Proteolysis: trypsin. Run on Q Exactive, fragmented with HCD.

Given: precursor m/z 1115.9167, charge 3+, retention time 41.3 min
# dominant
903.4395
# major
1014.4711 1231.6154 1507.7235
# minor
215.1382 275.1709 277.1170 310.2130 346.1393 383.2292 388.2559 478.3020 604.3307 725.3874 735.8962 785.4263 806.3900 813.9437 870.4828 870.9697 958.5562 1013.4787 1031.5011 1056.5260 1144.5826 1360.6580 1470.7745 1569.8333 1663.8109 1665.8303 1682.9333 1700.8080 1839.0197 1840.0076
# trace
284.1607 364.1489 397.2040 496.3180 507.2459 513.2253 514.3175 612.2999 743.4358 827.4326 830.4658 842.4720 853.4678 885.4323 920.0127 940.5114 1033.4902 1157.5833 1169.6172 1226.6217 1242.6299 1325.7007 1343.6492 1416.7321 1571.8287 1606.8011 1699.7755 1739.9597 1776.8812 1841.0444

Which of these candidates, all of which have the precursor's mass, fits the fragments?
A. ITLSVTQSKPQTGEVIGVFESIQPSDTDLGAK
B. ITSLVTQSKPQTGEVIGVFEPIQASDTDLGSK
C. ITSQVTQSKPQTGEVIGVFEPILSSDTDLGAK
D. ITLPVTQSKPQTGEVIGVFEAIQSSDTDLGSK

Answer: A

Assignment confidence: almost certain
Explained peaks: 215.1382 b2+, 275.1709 y3+, 277.1170 int(FE), 310.2130 b3-H2O+, 346.1393 int(FES-H2O), 364.1489 int(FES), 388.2559 y4+, 496.3180 b5-H2O+, 507.2459 y10-H2O++, 514.3175 b5+, 604.3307 y6+, 612.2999 int(PQTGEV), 735.8962 b14++, 743.4358 b7+, 785.4263 b15++, 806.3900 y8+, 830.4658 b8+, 870.4828 b17++, 885.4323 y9-H2O+, 903.4395 y9+, 920.0127 b18++, 958.5562 b9+, 1013.4787 y10-H2O+, 1014.4711 y10-NH3+, 1031.5011 y10+, 1144.5826 y11+, 1231.6154 y12+, 1360.6580 y13+, 1416.7321 y27++, 1470.7745 b14+, 1507.7235 y14+, 1569.8333 b15+, 1606.8011 y15+, 1663.8109 y16+, 1682.9333 b16+, 1739.9597 b17+, 1776.8812 y17+, 1839.0197 b18+, 1840.0076 b18+ isotope